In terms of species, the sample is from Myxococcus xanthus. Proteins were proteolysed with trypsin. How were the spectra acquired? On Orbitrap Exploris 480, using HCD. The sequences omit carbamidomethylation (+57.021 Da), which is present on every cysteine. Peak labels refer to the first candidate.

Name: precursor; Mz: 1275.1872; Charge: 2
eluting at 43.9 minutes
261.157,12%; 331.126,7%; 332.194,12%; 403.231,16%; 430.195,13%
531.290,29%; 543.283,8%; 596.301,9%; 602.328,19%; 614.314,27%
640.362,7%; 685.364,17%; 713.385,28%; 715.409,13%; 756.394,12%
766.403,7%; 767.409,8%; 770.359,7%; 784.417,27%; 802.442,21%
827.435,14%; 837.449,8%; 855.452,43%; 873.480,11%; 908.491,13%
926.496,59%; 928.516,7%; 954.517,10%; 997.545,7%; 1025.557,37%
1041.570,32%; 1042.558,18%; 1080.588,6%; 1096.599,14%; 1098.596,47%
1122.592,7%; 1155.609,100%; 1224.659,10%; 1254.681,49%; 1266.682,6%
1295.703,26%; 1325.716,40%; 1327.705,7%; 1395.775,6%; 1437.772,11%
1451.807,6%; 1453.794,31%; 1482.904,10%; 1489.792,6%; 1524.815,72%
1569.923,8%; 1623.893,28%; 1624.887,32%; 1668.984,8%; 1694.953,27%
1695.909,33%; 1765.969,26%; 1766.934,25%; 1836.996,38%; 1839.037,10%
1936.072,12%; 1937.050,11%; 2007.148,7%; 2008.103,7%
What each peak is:
y2 +NK 261.157
y3 +A 332.194
y4 +A 403.231
y6 +GA 531.290
y7 +A 602.328
y8 +L 715.409
y9 +S 802.442
y10 +A 873.480
y12 +PA 1041.570
y13 +G 1098.596
y14 +G 1155.609
y15 +V 1254.681
y16 +A 1325.716
y17 +Q 1453.794
y18 +A 1524.815
y19 +V 1623.893
y21 +AA 1765.969
y22 +A 1836.996
y23 +V 1936.072
b3 +SQD 331.126
b4 +V 430.195
b5 +L 543.283
b6 +A 614.314
b7 +V 713.385
b8 +A 784.417
b9 +A 855.452
b10 +A 926.496
b11 +V 1025.557
b12 +A 1096.599
b13 +Q 1224.659
b14 +A 1295.703
b16 +VG 1451.807
y13-H2O 1080.588
b6-H2O 596.301
b8-H2O 766.403
b9-H2O 837.449
b10-H2O 908.491
precursor-NH3++ 1266.682
y19 13C 1624.887
Proposed sequence: SQDVLAVAAAVAQAVGGPAASLAGAAANK
Est. probability: 0.99
Other contenders: nothing close
PTMs: none | Calculated monoisotopic mass: 2548.3609 Da | Error: -0.4 ppm | Intensity explained: 77% | Bonds covered: 23 of 28 | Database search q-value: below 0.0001 | Observed mass: 2548.360 Da